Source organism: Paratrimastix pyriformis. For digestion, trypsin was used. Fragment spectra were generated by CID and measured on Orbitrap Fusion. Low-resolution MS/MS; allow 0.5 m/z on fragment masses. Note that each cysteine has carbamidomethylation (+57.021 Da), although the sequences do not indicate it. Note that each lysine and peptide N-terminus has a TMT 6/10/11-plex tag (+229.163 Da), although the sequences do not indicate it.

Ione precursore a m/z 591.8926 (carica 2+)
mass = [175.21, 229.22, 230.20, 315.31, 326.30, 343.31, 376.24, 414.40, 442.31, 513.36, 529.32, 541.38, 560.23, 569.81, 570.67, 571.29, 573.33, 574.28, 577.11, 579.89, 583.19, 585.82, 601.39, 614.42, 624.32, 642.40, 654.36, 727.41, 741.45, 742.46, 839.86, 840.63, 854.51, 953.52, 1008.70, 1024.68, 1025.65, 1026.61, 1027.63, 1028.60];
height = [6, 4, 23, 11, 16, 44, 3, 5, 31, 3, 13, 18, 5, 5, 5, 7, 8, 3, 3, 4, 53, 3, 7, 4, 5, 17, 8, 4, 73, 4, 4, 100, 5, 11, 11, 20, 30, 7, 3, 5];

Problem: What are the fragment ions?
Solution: 175.21 = y1, 229.22 = y2-NH3, 315.31 = a1, 326.30 = y3-NH3, 343.31 = y3 or b1, 414.40 = a2, 442.31 = y4 or b2, 529.32 = b3, 541.38 = y5, 583.19 = p-H2O(2+), 614.42 = a4, 624.32 = b4-H2O, 642.40 = b4, 654.36 = y6, 741.45 = y7, 742.46 = y7 isotope, 840.63 = y8 or b6, 1008.70 = b8

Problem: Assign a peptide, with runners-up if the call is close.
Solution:
1) LVSIVVPAR: 0.99